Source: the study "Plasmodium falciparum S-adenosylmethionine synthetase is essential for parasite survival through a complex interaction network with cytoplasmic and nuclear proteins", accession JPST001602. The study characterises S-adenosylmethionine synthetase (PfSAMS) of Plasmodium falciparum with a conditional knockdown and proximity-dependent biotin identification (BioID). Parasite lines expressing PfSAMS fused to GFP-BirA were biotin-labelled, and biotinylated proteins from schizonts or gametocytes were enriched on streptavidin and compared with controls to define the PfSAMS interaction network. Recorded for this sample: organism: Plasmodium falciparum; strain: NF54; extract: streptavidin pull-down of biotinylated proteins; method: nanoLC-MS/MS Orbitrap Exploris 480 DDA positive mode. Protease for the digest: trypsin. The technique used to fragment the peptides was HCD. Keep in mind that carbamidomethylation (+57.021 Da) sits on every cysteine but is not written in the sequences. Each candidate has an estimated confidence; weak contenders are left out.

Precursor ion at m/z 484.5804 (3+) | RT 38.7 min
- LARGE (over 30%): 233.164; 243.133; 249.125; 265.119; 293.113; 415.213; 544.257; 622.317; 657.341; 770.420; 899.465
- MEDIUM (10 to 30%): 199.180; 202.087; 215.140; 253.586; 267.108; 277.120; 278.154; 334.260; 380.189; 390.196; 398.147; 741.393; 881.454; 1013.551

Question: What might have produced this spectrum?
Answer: YEFIELIEHMK (prob. 99%)

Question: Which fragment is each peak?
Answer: 215.14 [internal-IE-CO], 243.13 [internal-IE], 249.13 [internal-EF-CO], 265.12 [a2], 267.11 [internal-EH], 277.12 [internal-EF], 278.15 [y2], 293.11 [b2], 398.15 [internal-EHM], 415.21 [y3], 544.26 [y4], 657.34 [y5], 770.42 [y6], 881.45 [y7-H2O], 899.47 [y7]

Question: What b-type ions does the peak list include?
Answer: b2.

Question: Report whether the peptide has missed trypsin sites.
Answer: There are none.

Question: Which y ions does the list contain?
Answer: y2, y3, y4, y5, y6 and y7.

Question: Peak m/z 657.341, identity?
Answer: The identity of the m/z 657.341 peak is y5: the last 5 residues (IEHMK), charge 1+.